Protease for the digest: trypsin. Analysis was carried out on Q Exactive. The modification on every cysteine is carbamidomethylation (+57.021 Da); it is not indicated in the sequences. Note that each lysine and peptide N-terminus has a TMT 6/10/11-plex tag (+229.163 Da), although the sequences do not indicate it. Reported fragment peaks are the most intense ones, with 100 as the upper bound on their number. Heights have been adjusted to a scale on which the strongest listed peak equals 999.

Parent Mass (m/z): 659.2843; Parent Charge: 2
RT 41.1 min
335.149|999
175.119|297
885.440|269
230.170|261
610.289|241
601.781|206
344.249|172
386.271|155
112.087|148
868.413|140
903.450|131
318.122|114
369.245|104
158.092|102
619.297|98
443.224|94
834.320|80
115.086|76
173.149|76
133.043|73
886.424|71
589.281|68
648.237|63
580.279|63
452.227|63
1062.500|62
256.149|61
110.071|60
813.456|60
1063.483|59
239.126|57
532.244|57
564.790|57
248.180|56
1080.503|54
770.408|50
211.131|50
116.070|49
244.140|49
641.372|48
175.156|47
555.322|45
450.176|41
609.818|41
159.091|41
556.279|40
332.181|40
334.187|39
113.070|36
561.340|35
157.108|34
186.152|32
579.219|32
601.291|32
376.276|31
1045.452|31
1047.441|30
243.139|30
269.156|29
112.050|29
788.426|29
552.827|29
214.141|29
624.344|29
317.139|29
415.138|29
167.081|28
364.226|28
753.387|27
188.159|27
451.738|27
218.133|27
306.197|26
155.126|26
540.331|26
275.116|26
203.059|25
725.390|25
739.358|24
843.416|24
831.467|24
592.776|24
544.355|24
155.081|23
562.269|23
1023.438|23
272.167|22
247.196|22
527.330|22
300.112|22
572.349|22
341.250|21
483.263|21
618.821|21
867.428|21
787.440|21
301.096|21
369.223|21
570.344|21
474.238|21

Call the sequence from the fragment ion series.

The precursor m/z of 659.2843 at charge 2+ translates to a neutral mass of 1316.554 Da.

The y-ion series, read from the C-terminus, with a start of 19.018 (water plus a proton):
y1 175.119: +156.101 = R
y2 335.149: +160.030 = C(+57.02)
y3 450.176: +115.027 = D
y4 579.219: +129.043 = E
Going from the last y ion to the whole peptide (MH+): 738.34 = a gap (residues unknown)

Reading from the N-terminal end, the b series starts at a proton (1.007):
b1 386.271: +385.264 = R with the terminal +229.16
b2 572.349: +186.078 = W

Between the cleavages of b 572.349 and y 579.219, by the precursor mass: 167.00 = S(+79.97)

The peptide comes out as RWS[+79.9663]EDCR, calculated mass 1316.554 Da.

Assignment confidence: 99%
Peak assignments:
m/z 112.087: imm(R-NH3)
m/z 133.043: imm(C(cam))
m/z 157.108: y(1)-H2O
m/z 158.092: y(1)-NH3
m/z 159.091: imm(W)
m/z 175.119: y(1)
m/z 230.170: cleaved tag
m/z 317.139: y(2)-H2O
m/z 318.122: y(2)-NH3
m/z 335.149: y(2)
m/z 386.271: b(1)
m/z 443.224: b(5)-H3PO4 2+
m/z 450.176: y(3)
m/z 544.355: a(2)
m/z 555.322: b(2)-NH3
m/z 572.349: b(2)
m/z 579.219: y(4)
m/z 610.289: precursor-H3PO4 2+
m/z 641.372: b(3)-H3PO4
m/z 648.237: y(5)-H3PO4
m/z 770.408: b(4)-H3PO4
m/z 834.320: y(6)-H3PO4
m/z 885.440: b(5)-H3PO4